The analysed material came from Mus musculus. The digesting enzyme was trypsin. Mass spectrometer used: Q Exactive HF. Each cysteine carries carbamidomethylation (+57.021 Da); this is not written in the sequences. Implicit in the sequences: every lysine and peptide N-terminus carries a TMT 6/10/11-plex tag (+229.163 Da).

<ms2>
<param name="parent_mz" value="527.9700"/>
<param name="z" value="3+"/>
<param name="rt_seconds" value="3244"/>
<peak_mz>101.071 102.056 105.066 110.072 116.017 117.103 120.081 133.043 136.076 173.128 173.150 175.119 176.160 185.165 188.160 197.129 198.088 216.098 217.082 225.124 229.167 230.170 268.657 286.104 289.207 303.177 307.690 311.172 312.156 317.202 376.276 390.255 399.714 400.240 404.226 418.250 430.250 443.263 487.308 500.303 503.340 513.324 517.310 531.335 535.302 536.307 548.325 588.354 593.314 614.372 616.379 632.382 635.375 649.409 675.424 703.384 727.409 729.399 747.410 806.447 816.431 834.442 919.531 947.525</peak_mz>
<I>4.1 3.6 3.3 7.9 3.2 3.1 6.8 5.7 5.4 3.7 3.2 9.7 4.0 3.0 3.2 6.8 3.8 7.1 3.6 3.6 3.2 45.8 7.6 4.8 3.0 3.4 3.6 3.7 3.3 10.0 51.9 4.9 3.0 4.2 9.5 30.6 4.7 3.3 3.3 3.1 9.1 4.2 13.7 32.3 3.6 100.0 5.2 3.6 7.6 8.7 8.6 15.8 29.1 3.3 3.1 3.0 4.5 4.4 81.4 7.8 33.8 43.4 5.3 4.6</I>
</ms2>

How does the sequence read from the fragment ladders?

Precursor: m/z 527.9700; charge: 3+; neutral mass: 1580.888 Da.

y series, reading in from the C-terminus, initial value water plus a proton (19.018):
y1 376.276: +357.258 = K(+229.16)
y2 536.307: +160.031 = C(+57.02)
y3 635.375: +99.068 = V
Taking the last y ion from MH+ leaves 946.52 = a gap, left open

b ladder as read from the N-terminus, with a proton (1.007) as the base:
b1 317.202: +316.195 = S with the terminal +229.16
b2 418.250: +101.048 = T
b3 531.335: +113.085 = L/I
b4 632.382: +101.047 = T
b5 747.410: +115.028 = D
b6 834.442: +87.032 = S
b7 947.525: +113.083 = L/I
What remains between the final b ion and the whole peptide (MH+, less water)? 616.36 = a gap, left open

The matching peptide is STLTDSLVCK; 1580.885 Da is its calculated mass. Note that the steps do not separate L from I.

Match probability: 99%
Ions assigned:
  536.307 y(2)
  747.410 b(5)
  376.276 y(1)
  230.170 whole tag
  834.442 b(6)
  816.431 b(6)-18
  531.335 b(3)
  418.250 b(2)
  635.375 y(3)
  632.382 b(4)
  317.202 b(1)
  503.340 a(3)
  614.372 b(4)-18
  806.447 a(6)
  268.657 y(2)^2+
  133.043 Imm-C(cam)
  919.531 a(7)
  390.255 a(2)
  947.525 b(7)
  729.399 b(5)-18
  400.240 b(2)-18
  513.324 b(3)-18
  217.082 internal TD
  289.207 a(1)